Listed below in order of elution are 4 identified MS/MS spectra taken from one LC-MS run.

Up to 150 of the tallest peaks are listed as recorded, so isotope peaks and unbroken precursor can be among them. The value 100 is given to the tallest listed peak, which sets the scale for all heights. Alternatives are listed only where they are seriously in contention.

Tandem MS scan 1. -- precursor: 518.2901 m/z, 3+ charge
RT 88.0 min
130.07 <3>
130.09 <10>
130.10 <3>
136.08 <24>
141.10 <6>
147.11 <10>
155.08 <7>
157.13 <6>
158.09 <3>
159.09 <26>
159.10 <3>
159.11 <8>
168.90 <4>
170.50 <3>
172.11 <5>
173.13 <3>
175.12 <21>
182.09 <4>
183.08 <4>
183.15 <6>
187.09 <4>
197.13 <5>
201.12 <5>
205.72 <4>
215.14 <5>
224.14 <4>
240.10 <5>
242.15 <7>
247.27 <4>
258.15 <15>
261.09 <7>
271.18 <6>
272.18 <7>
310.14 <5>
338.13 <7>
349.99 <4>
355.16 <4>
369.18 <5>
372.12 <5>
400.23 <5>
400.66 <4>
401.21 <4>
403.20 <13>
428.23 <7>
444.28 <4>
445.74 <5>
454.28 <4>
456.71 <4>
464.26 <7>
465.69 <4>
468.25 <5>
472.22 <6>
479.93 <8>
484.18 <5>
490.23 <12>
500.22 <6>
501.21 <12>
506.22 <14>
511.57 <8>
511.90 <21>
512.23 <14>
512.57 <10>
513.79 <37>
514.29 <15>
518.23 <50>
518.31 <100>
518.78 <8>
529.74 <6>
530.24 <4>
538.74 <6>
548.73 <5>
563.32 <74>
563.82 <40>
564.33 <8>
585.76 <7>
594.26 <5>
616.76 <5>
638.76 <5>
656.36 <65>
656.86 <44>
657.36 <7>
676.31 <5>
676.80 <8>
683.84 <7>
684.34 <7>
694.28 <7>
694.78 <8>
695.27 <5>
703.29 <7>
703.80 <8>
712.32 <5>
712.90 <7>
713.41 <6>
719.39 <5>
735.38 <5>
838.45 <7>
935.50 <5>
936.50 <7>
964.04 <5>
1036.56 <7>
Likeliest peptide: GALWVVEQLRPER (prob. 99%)
Elemental formula: C70H113N21O19
Monoisotopic mass: 1551.8522 Da
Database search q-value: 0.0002
Precursor neutral mass: 1551.848 Da
Identified fragments: 175.12 (y1); 401.21 (y3); 464.26 (y7^2); 513.79 (y8^2); 563.32 (y9^2); 656.36 (y10^2); 712.90 (y11^2); 242.15 (b3); 428.23 (b4); 158.09 (y1-NH3); 224.14 (b3-H2O); 159.09 (W immonium); 514.29 (y8^2 iso1); 563.82 (y9^2 iso1); 564.33 (y9^2 iso2); 656.86 (y10^2 iso1); 657.36 (y10^2 iso2); 713.41 (y11^2 iso1)

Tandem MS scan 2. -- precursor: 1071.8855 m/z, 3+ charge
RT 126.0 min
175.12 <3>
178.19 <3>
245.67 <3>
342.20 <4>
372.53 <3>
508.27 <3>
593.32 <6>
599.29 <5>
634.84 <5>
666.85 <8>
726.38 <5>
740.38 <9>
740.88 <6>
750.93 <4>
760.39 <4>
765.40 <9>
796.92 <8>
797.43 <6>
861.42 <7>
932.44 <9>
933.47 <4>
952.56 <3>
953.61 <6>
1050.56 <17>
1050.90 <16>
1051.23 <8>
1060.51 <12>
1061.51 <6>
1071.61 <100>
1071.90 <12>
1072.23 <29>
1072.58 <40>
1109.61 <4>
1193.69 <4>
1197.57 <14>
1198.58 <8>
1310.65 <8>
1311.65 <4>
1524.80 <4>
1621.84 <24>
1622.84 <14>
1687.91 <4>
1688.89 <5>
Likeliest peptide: GRPEPLDLHLGM[Oxidation]FLPTLLHQATAEQQER (prob. 90%)
Elemental formula: C141H225N41O43S
Monoisotopic mass: 3212.6401 Da
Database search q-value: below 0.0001
Precursor neutral mass: 3212.635 Da
Identified fragments: 175.12 (y1); 861.42 (y7); 932.44 (y8); 1060.51 (y9); 1197.57 (y10); 599.29 (y10^2); 1310.65 (y11); 1524.80 (y13); 1621.84 (y14); 765.40 (b7); 508.27 (b9^2); 593.32 (b11^2); 666.85 (b12^2); 740.38 (b13^2); 796.92 (b14^2); 1050.56 (precursor-CH4SO^3); 1071.90 (precursor^3); 342.20 (int. LDL); 740.88 (b13^2 iso1); 797.43 (b14^2 iso1); 1050.90 (precursor-CH4SO^3 iso1); 1051.23 (precursor-CH4SO^3 iso2); 1061.51 (y9 iso1); 1072.23 (precursor^3 iso1); 1198.58 (y10 iso1); 1311.65 (y11 iso1); 1622.84 (y14 iso1)

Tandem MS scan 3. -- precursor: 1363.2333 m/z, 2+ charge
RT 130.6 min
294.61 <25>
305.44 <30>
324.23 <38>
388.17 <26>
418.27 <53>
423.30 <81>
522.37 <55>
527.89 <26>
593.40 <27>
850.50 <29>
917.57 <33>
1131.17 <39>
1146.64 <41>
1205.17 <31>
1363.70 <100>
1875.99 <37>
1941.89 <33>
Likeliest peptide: VPILVAQEGESSQQLNDSSVIISALK (prob. 90%)
Elemental formula: C118H201N31O42
Monoisotopic mass: 2724.4545 Da
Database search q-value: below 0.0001
Precursor neutral mass: 2724.452 Da
Identified fragments: 418.27 (y4); 917.57 (y9); 1146.64 (y11); 423.30 (b4); 522.37 (b5); 593.40 (b6); 850.50 (b8); 324.23 (int. PIL)

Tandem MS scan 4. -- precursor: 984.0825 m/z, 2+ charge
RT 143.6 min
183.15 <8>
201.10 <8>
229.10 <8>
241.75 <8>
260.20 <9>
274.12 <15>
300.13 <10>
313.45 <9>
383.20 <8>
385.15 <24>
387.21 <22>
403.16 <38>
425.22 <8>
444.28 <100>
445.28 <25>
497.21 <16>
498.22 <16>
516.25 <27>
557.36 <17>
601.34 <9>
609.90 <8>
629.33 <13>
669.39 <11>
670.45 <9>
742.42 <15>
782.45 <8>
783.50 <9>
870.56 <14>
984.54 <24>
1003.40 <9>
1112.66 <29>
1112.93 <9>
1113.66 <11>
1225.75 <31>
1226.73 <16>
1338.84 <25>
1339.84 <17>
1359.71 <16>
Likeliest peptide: ELC[Carbamidomethyl]LLLLNQSLLLPSLK (prob. 99%)
Elemental formula: C90H159N21O25S
Monoisotopic mass: 1966.1537 Da
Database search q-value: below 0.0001
Precursor neutral mass: 1966.150 Da
Identified fragments: 260.20 (y2); 444.28 (y4); 557.36 (y5); 670.45 (y6); 870.56 (y8); 1112.66 (y10); 1225.75 (y11); 1338.84 (y12); 403.16 (b3); 516.25 (b4); 629.33 (b5); 742.42 (b6); 385.15 (b3-H2O); 601.34 (a5); 274.12 (int. LC[Carbamidomethyl]); 387.21 (int. LC[Carbamidomethyl]L); 445.28 (y4 iso1); 1113.66 (y10 iso1); 1339.84 (y12 iso1)

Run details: The sample analysed here came from Homo sapiens. The sample: material: retinal pigment epithelium, organelle-enriched fraction; clinical group: early AMD (Minnesota Grading System stage 2). The peptides come from proteins digested with trypsin. The instrument used was Orbitrap Fusion Lumos.